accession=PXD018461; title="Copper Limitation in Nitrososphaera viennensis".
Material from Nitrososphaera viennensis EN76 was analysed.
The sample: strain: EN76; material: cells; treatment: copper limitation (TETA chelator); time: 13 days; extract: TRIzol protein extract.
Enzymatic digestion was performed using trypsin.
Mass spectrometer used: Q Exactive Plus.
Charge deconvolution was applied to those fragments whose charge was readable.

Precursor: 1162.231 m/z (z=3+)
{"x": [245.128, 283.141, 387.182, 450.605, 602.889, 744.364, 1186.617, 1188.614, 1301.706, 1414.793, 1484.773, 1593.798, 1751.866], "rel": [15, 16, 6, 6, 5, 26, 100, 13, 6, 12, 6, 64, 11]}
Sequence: KEM[Oxidation]PLEPVFNSPGQYSAPFYPTIATTYTYR
Match confidence: 60%
Observed mass: 3483.671 Da
Labelled peaks: internal PF = 245.13, internal PGQ = 283.14, b6 = 744.36, y10 = 1186.62, y13 = 1593.80, y15 = 1751.87